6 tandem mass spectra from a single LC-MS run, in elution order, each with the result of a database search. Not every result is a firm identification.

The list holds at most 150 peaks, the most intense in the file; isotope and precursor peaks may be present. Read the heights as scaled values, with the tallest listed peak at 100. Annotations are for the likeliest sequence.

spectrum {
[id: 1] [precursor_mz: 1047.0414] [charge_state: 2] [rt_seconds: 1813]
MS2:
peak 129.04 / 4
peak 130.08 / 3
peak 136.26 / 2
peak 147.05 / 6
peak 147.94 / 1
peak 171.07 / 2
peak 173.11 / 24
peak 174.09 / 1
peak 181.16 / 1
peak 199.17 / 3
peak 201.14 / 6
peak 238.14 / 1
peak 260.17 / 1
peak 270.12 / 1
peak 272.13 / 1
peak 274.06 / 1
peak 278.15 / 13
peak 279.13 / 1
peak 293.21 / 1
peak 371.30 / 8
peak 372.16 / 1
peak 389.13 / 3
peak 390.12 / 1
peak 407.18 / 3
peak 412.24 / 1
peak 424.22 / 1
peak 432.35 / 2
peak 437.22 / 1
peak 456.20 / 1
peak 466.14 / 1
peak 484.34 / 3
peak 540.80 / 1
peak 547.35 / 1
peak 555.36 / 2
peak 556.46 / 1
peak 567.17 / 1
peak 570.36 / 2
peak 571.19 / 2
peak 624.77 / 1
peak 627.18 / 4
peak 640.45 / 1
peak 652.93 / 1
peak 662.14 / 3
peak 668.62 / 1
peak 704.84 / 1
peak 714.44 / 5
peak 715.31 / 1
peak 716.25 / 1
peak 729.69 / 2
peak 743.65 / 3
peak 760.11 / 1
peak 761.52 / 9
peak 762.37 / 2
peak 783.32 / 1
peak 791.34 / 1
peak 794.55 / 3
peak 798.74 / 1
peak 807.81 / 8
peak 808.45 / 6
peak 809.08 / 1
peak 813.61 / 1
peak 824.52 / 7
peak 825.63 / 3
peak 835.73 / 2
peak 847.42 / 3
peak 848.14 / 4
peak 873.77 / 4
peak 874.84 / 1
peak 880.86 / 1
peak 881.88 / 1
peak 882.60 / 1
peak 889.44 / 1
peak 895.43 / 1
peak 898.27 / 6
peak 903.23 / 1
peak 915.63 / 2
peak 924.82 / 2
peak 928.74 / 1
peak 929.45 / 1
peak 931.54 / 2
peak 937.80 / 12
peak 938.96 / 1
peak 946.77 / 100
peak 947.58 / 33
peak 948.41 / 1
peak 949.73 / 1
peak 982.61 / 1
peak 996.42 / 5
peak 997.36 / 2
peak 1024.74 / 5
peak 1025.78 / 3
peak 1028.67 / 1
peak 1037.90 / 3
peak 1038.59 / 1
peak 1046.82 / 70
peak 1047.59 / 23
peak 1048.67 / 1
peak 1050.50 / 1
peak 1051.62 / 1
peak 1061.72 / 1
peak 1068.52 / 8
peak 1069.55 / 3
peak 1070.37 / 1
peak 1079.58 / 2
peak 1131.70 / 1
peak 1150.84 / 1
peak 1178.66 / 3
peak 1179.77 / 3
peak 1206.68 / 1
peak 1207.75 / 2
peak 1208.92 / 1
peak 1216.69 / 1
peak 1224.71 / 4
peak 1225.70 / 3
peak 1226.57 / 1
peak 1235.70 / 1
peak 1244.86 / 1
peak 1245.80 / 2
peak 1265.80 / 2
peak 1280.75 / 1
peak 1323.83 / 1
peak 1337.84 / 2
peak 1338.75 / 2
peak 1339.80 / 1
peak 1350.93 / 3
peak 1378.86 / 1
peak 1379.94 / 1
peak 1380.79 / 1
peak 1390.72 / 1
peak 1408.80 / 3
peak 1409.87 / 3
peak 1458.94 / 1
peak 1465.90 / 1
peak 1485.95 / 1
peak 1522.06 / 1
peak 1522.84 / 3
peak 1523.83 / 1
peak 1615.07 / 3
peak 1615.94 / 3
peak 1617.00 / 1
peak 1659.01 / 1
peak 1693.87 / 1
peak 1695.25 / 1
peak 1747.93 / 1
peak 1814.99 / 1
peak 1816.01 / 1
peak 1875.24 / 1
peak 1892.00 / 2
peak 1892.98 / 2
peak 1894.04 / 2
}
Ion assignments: 147.05 y1, 278.15 y2, 407.18 y3, 627.18 y5, 714.44 y6, 1068.52 y10, 1224.71 y11, 1337.84 y12, 1408.80 y13, 761.52 y14(2+), 847.42 y16(2+), 898.27 y17(2+), 946.77 y18(2+), 201.14 b2, 1024.74 b10, 1178.66 b12, 1522.84 b16, 129.04 y1-18, 389.13 y3-18, 937.80 y18-18(2+), 173.11 a2, 371.30 a4, 1350.93 a14, 136.26 Y immonium, 390.12 y3-18 M+1, 715.31 y6 M+1, 1025.78 b10 M+1, 1069.55 y10 M+1, 1179.77 b12 M+1, 1225.70 y11 M+1, 1338.75 y12 M+1, 1523.83 b16 M+1
ID: TVPTGDLALRPGTVSGYEMK picked at isotope +1
Probability: 99%

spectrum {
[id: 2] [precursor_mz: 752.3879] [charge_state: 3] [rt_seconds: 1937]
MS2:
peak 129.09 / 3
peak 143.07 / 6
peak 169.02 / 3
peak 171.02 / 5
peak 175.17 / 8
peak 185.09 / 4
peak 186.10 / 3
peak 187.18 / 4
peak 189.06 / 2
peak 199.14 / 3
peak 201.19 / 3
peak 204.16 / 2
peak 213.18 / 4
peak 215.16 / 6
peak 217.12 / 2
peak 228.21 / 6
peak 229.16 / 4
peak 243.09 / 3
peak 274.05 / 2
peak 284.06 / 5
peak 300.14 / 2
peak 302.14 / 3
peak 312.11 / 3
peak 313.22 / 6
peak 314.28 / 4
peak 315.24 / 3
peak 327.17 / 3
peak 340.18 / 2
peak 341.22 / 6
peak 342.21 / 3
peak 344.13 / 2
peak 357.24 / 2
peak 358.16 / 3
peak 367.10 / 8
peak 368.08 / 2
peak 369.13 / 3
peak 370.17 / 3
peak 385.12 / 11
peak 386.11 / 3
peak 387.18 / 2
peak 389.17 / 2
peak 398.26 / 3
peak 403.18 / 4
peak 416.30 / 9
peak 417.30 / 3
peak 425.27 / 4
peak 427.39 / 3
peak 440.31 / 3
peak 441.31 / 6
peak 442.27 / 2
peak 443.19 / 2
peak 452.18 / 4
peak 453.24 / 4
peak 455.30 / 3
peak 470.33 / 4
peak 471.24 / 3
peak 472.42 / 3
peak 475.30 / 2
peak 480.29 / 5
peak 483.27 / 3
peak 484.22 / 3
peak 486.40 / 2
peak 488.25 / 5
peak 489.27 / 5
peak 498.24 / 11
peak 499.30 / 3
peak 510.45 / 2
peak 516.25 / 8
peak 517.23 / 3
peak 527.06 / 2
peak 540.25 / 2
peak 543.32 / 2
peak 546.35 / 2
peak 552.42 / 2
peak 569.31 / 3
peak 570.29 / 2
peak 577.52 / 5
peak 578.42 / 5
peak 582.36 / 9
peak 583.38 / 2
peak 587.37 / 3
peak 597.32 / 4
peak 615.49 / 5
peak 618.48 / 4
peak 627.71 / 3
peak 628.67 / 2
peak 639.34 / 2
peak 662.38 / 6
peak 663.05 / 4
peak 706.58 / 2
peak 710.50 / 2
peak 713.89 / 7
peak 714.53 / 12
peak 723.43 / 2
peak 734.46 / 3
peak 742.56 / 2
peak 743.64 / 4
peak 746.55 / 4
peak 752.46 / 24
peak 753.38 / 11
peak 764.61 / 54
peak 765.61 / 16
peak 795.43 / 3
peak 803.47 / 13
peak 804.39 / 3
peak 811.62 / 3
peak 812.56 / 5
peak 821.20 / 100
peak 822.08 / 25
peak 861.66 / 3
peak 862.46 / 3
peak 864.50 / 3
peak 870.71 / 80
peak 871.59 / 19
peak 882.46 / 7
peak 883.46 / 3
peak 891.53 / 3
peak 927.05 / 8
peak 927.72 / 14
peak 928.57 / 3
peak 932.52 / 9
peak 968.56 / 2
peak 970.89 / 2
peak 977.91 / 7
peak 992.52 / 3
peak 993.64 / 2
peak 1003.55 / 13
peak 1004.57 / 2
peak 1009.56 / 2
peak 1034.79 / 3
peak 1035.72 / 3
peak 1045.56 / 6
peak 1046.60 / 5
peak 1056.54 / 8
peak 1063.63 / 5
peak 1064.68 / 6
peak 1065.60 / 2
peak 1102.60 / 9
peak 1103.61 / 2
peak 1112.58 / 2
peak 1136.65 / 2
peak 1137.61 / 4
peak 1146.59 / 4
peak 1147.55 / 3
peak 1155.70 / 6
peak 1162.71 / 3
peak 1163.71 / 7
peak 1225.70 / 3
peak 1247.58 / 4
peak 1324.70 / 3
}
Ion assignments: 175.17 y1, 416.30 y3, 764.61 y14(2+), 821.20 y15(2+), 870.71 y16(2+), 187.18 b2, 302.14 b3, 403.18 b4, 516.25 b5, 932.52 b9, 1003.55 b10, 1102.60 b11, 385.12 b4-18, 498.24 b5-18, 386.11 b4-18 M+1, 417.30 y3 M+1, 499.30 b5-18 M+1, 517.23 b5 M+1, 1004.57 b10 M+1, 1103.61 b11 M+1
ID: EGDTLVLTCAVTGNPRPN(+0.98)QIR
Probability: 60%
Other contenders: EGDTLVLTCAVTGNPRPNQ(+0.98)IR (20%); EGDTLVLTCAVTGN(+0.98)PRPNQIR (5%); something else (15%)
These differ only in where the modification sits.

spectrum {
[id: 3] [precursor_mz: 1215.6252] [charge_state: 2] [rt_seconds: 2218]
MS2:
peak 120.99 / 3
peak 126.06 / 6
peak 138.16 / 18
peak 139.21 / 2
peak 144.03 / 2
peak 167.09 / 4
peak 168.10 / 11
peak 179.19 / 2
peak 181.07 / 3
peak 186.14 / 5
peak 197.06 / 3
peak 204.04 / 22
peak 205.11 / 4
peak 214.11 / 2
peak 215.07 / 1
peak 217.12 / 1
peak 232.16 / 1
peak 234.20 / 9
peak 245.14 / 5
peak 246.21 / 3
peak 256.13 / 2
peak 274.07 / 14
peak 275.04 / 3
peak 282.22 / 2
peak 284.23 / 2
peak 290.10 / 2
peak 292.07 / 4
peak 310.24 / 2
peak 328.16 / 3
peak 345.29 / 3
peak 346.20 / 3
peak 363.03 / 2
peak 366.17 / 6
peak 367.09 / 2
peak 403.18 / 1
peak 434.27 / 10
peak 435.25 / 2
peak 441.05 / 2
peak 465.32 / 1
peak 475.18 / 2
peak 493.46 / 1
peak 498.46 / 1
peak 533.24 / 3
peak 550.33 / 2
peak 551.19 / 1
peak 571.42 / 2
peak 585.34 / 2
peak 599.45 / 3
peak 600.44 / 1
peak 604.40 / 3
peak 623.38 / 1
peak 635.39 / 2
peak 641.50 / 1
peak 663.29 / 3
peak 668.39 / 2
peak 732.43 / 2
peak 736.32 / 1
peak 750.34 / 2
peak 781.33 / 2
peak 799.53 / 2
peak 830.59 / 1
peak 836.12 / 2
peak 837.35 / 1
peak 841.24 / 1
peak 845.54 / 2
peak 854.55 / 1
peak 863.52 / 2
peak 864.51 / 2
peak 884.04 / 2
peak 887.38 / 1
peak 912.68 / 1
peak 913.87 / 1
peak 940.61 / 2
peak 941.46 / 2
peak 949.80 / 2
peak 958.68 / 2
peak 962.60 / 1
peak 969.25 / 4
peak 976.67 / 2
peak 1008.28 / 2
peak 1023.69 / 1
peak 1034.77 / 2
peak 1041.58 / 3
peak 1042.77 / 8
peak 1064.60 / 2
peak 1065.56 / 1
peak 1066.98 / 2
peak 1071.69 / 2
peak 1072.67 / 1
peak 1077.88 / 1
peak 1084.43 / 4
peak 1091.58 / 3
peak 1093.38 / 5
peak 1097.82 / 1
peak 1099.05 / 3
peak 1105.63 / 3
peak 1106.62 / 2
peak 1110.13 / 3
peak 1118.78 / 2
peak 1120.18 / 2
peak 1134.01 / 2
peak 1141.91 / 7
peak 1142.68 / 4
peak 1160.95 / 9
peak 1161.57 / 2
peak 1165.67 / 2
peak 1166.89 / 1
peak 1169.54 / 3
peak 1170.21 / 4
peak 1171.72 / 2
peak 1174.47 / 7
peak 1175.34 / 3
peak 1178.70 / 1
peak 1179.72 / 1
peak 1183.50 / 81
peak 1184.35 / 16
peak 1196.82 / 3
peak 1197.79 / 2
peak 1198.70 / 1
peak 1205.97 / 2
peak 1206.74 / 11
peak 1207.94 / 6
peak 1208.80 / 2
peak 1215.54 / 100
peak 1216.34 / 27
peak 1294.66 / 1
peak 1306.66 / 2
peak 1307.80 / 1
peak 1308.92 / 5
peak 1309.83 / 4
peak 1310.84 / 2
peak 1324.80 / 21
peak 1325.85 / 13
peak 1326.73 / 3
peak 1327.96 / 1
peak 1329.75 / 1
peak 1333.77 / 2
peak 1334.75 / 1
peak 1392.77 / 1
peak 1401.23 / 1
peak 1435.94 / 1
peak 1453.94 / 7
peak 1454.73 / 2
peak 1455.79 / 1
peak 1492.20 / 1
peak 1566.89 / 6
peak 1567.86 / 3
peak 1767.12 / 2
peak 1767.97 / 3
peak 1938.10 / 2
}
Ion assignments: 234.20 y2, 434.27 y4, 604.40 y6, 1071.69 y11, 1324.80 y13, 1453.94 y14, 1566.89 y15, 1767.12 y17, 884.04 y17(2+), 969.25 y19(2+), 1042.77 y20(2+), 1141.91 y22(2+), 245.14 b2, 550.33 b5, 663.29 b6, 750.34 b7, 976.67 b9, 1105.63 b10, 345.29 y3-18, 328.16 b3-18, 732.43 b7-18, 958.68 b9-18, 635.39 a6, 435.25 y4 M+1, 1072.67 y11 M+1, 1106.62 b10 M+1, 1325.85 y13 M+1, 1567.86 y15 M+1
ID: M(+15.99)PTFGLSLLEPRPSGPEAVAESK picked at isotope +1
Probability: 80%
Other contenders: MP(+15.99)TFGLSLLEPRPSGPEAVAESK picked at isotope +1 (20%)
These differ only in where the modification sits.

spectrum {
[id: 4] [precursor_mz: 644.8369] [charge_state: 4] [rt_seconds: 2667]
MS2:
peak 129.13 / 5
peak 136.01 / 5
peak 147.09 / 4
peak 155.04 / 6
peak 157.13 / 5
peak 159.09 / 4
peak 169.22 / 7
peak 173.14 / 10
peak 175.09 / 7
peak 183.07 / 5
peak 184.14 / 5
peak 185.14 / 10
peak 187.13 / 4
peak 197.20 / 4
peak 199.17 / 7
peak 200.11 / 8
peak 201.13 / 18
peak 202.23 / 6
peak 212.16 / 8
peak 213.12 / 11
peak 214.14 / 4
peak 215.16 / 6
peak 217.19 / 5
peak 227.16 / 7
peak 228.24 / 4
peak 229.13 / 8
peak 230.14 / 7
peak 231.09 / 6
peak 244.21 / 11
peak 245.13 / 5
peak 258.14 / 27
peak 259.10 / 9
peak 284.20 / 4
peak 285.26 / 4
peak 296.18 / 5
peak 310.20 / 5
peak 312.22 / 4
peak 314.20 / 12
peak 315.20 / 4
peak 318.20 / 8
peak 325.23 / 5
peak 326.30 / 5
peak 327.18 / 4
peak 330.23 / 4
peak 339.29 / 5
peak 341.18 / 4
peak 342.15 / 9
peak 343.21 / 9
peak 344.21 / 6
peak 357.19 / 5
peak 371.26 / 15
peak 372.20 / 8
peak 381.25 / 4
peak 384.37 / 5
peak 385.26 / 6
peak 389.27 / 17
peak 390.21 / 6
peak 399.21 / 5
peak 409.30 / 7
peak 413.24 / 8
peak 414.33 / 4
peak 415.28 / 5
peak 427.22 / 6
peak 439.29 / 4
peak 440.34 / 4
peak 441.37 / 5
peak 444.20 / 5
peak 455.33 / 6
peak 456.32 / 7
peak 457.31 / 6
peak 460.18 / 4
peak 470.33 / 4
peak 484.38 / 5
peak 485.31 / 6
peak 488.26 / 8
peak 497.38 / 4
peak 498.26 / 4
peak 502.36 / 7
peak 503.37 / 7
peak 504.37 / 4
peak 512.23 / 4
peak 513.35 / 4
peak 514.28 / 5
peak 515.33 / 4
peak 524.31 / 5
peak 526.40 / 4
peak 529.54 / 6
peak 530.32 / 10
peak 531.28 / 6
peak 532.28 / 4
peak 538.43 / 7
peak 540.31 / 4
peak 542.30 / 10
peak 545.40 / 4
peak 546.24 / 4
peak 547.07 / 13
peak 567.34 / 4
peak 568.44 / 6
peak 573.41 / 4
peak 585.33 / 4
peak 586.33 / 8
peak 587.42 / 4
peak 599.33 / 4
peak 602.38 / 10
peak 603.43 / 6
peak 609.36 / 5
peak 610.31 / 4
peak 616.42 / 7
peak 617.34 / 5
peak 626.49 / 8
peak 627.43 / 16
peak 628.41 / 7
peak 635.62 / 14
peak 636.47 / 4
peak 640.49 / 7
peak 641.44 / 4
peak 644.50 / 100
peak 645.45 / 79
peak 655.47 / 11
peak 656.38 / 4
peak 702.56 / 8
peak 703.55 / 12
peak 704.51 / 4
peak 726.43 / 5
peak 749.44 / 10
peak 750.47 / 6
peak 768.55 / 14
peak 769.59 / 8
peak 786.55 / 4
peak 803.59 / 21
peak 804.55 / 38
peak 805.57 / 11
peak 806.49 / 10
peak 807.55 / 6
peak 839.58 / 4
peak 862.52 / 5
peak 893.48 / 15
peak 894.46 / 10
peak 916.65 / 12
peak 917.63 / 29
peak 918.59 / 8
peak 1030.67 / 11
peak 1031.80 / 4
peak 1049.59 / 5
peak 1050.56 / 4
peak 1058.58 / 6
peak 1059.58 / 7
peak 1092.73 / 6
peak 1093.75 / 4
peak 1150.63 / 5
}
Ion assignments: 147.09 y1, 318.20 y4, 389.27 y5, 488.26 y6, 602.38 y7, 749.44 y8, 806.49 y9, 893.48 y10, 1049.59 y12, 1150.63 y13, 201.13 b2, 314.20 b3, 413.24 b4, 542.30 b5, 655.47 b6, 768.55 b7, 129.13 y1-18, 371.26 y5-18, 470.33 y6-18, 183.07 b2-18, 296.18 b3-18, 524.31 b5-18, 173.14 a2, 627.43 a6, 390.21 y5 M+1, 656.38 b6 M+1, 769.59 b7 M+1, 807.55 y9 M+1, 894.46 y10 M+1, 1050.56 y12 M+1
ID: AELVEIIVETEAQTGVSGFNVAGGGK picked at isotope +1
Probability: 99%

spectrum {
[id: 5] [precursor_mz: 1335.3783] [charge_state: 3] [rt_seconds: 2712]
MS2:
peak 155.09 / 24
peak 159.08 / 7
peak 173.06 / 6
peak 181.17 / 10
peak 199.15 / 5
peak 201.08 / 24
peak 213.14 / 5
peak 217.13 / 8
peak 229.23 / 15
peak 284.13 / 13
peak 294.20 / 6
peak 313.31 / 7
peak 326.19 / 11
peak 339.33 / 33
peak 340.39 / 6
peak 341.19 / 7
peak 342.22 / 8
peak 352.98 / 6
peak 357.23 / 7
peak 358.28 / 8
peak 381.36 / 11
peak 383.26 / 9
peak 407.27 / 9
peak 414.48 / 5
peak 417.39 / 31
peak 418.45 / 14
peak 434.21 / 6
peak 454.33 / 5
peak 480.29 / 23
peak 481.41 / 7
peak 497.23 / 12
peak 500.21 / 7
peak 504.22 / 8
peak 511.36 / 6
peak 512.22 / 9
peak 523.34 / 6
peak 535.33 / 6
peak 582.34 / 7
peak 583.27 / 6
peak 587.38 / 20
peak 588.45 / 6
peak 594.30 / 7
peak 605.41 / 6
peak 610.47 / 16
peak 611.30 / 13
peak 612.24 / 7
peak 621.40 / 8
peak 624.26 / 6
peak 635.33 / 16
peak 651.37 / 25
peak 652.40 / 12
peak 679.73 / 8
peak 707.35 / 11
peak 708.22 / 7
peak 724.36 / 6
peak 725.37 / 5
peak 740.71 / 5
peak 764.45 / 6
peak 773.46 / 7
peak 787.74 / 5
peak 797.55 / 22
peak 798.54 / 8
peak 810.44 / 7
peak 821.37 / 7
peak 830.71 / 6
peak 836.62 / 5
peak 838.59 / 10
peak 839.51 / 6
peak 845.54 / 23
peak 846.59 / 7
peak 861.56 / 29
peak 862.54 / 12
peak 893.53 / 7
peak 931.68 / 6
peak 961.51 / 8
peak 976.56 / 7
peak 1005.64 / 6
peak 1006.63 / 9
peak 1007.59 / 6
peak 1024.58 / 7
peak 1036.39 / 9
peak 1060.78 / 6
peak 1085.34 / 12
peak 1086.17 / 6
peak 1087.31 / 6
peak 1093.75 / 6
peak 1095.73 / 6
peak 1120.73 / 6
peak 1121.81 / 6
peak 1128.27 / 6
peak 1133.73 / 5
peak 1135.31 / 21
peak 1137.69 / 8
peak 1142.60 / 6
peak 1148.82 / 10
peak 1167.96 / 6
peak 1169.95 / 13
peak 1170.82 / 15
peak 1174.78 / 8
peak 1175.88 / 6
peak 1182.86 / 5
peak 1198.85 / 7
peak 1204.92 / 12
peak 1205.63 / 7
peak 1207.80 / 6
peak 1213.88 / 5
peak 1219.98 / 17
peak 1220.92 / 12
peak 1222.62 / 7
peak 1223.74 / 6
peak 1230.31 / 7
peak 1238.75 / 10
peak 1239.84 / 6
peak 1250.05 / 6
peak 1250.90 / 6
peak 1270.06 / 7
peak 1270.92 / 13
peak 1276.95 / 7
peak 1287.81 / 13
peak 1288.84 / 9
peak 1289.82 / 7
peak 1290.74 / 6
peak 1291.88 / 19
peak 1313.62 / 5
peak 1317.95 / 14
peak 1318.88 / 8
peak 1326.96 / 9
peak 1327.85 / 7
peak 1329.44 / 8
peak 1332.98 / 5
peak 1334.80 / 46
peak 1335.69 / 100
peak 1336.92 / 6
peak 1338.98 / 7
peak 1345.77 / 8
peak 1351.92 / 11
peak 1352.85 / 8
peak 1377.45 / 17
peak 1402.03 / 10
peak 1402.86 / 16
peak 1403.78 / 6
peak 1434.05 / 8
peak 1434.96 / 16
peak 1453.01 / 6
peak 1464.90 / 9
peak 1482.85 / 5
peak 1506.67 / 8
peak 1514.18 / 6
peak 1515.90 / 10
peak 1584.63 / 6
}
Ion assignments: 294.20 y2, 407.27 y3, 651.37 y5, 764.45 y6, 861.56 y7, 976.56 y8, 1238.75 y10, 1351.92 y11, 1377.45 y24(2+), 1434.05 y25(2+), 229.23 b2, 326.19 b3, 512.22 b4, 838.59 b7, 1024.58 b8, 1137.69 b9, 1213.88 b21(2+), 1326.96 b23(2+), 707.35 b6-18, 201.08 a2, 1464.90 y12 or b25(2+), 159.08 W immonium, 652.40 y5 M+1, 839.51 b7 M+1, 862.54 y7 M+1, 1239.84 y10 M+1, 1352.85 y11 M+1
ID: MPPWVNIWLLGSICLSMSLHFLILYVDPLPM(+15.99)IFK picked at isotope +1
Probability: 55%
Other contenders: MPPWVNIWLLGSICLSMSLHFLILYVDPLP(+15.99)MIFK picked at isotope +1 (20%); MPPWVNIWLLGSICLSMSLHFLILYVDP(+15.99)LPMIFK picked at isotope +1 (20%)
These differ only in where the modification sits.

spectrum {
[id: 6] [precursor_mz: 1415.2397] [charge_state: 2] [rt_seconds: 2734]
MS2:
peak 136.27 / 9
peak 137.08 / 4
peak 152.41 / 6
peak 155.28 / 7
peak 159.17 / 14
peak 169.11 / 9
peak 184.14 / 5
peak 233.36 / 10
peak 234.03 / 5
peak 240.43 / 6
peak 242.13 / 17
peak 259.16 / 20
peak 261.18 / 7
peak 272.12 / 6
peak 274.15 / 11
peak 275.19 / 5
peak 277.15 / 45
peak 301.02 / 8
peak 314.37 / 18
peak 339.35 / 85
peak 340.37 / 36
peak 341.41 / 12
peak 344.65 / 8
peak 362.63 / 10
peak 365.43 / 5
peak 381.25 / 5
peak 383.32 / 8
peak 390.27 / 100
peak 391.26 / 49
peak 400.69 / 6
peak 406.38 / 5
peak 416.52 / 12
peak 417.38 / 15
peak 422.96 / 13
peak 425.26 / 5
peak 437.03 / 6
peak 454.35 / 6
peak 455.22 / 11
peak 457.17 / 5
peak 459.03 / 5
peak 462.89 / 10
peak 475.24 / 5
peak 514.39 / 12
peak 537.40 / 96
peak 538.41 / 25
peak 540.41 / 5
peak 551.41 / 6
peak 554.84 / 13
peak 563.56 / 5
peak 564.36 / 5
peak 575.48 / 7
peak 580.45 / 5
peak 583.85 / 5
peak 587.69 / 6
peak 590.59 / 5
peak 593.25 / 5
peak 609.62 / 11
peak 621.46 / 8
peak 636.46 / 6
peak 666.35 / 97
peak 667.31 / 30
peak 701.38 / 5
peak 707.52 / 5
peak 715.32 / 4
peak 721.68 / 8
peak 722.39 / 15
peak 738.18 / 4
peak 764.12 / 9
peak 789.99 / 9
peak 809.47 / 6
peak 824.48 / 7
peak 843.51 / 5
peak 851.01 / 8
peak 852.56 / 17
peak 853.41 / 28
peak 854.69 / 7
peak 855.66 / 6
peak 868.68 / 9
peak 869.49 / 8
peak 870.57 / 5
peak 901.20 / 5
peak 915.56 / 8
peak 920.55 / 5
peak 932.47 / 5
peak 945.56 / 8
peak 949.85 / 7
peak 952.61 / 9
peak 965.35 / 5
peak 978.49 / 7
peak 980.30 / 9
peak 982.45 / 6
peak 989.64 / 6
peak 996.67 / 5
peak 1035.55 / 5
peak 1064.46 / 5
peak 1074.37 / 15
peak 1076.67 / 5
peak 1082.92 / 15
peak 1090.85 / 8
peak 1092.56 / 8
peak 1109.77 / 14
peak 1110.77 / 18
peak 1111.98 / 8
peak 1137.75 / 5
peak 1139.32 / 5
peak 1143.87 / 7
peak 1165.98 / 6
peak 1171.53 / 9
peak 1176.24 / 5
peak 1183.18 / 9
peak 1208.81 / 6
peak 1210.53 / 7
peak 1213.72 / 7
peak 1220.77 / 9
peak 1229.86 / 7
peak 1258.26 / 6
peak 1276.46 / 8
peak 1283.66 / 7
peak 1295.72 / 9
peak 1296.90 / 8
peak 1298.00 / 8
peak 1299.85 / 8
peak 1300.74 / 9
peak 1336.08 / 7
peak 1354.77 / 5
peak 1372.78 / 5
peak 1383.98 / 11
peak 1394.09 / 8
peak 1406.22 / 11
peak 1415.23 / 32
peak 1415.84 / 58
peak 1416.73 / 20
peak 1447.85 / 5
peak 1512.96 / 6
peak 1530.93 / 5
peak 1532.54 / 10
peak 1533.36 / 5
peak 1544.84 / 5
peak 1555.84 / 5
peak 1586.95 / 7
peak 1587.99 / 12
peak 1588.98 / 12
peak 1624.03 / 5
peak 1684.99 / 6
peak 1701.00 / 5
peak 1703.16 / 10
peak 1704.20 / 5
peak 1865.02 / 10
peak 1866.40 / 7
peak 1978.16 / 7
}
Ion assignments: 551.41 y4, 721.68 y6, 868.68 y7, 996.67 y8, 1109.77 y9, 1208.81 y10, 1295.72 y11, 1586.95 y14, 1701.00 y15, 851.01 y15(2+), 853.41 b6, 1300.74 b10, 1447.85 b11, 1512.96 y13-17, 980.30 y17-18(2+), 1283.66 b10-17, 1406.22 parent-18(2+), 136.27 Y immonium, 159.17 W immonium, 1296.90 y11 M+1
ID: (+43.01)-SFIFEWIYNGFSSVLQFLGLYKK
Probability: 85%
Other contenders: something else (15%)

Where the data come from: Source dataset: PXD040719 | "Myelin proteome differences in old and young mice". The sample material stems from Mus musculus. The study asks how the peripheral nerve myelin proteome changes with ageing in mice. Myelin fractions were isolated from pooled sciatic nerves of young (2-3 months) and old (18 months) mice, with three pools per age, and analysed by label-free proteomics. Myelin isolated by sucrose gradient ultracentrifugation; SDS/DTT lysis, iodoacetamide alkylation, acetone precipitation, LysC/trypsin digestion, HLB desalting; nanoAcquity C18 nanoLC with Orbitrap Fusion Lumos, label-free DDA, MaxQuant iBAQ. The sample: strain: C57BL/6J; material: sciatic nerve myelin fraction (pooled nerves); extract: myelin isolated by sucrose gradient ultracentrifugation. Protein cleavage by trypsin. Precursors were fragmented using HCD; instrument: Orbitrap Fusion Lumos. MS2 resolution: low (0.5 m/z tolerance).